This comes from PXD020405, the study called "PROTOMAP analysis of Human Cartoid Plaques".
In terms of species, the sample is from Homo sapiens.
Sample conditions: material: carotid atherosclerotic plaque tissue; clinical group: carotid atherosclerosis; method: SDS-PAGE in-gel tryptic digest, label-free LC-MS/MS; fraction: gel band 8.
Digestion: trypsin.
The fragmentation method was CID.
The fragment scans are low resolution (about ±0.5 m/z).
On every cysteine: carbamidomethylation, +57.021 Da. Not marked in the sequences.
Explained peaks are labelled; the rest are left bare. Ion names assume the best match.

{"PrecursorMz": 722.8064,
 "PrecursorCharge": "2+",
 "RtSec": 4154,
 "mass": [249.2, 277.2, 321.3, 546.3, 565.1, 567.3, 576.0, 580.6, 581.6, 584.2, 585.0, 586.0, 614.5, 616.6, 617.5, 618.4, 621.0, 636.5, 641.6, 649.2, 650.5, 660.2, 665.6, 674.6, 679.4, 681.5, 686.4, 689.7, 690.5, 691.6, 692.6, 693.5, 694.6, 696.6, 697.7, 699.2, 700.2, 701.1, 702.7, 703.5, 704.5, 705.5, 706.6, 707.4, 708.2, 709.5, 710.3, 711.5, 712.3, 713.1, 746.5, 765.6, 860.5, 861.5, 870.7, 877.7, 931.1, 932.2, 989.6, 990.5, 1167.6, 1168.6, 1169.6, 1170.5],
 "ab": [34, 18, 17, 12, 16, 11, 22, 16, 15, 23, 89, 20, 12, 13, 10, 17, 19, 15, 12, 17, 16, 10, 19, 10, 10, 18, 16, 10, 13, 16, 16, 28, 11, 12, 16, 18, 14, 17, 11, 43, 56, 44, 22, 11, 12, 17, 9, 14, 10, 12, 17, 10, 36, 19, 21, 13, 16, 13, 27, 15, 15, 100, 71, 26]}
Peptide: no reliable match